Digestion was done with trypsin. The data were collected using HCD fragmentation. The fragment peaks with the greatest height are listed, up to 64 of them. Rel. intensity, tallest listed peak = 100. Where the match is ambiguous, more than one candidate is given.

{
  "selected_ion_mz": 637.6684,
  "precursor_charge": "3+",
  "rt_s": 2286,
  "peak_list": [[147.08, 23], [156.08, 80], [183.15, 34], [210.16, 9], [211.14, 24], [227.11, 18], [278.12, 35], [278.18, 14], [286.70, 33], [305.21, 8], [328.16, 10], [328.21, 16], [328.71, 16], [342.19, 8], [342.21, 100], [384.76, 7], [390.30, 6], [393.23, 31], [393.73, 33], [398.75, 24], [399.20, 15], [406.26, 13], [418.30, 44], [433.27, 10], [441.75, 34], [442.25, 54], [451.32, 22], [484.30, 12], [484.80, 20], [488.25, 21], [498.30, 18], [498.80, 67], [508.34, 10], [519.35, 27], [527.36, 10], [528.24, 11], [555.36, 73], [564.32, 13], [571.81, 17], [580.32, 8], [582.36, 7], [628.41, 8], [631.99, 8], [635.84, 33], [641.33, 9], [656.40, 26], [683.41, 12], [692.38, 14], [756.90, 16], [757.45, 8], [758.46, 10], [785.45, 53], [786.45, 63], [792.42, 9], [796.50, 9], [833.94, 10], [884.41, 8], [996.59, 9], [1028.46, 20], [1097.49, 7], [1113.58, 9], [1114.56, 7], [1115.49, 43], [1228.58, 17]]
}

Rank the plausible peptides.
1. [+304.2071]-LHQLSGSDQLEATAH (0.99)

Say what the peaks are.
156.08: y1
227.11: y2
278.18: b2++
305.21: whole tag
328.16: y3
342.21: b3++
390.30: a1
398.75: b4++
399.20: y4
418.30: b1
433.27: b5-H2O++
527.36: a2
528.24: y5
555.36: b2
571.81: b8++
631.99: precursor-NH3+++
635.84: b9++
641.33: y6
683.41: b3
692.38: b10++
756.90: b11++
792.42: b12++
796.50: b4
833.94: b13-H2O++
884.41: y8
1028.46: y10
1097.49: y11-H2O
1115.49: y11
1228.58: y12

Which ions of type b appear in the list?
b1, b2, b3, b4, b8, b9, b10, b11 and b12.

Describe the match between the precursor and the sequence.
theoretical_mz=637.6679; error=+0.8 ppm.

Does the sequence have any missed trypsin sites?
Zero.

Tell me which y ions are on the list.
y1, y2, y3, y4, y5, y6, y8, y10, y11 and y12.